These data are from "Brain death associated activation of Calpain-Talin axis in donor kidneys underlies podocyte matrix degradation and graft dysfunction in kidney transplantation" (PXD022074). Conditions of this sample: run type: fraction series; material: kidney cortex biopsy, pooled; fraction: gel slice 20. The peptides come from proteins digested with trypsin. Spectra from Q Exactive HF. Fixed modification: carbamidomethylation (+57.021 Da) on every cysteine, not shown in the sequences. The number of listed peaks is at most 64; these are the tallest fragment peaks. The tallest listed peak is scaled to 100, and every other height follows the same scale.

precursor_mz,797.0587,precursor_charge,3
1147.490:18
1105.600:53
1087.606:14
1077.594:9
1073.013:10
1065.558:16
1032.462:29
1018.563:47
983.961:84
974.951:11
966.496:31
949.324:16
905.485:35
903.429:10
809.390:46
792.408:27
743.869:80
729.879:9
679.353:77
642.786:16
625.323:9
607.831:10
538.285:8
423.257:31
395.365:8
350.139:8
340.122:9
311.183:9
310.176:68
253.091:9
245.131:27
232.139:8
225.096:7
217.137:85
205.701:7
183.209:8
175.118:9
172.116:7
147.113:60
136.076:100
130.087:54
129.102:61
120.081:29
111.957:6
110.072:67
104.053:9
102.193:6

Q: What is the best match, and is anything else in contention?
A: MIIYRDLISHDEMFSDIYK 99%

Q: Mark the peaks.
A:
147.113  y1 +K
310.176  y2 +Y
423.257  y3 +I
538.285  y4 +D
625.323  y5 +S
903.429  y7 +MF
1032.462  y8 +E
1147.490  y9 +D
642.786  y10²⁺ +H
1073.013  y17²⁺
245.131  b2 +MI
792.408  b6
905.485  b7 +L
1018.563  b8 +I
1105.600  b9 +S
679.353  b11²⁺ +HD
743.869  b12²⁺ +E
809.390  b13²⁺ +M
983.961  b16²⁺ +FSD
129.102  y1-H2O
130.087  y1-NH3
1087.606  b9-H2O
974.951  b16-H2O²⁺
217.137  a2
225.096  int SH
253.091  int HD
340.122  int SHD
104.053  immonium M
110.072  immonium H
120.081  immonium F
136.076  immonium Y

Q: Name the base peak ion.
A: The signal at m/z 136.076 is annotated immonium Y: the immonium ion of tyrosine.

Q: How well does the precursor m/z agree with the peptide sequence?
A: Compared with the calculated m/z (797.0571), the error amounts to +2.0 ppm.

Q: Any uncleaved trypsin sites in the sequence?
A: Total missed: 1 (after R5).

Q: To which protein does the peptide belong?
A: Translationally-controlled tumor protein (TPT1, P13693), residues 1 to 19.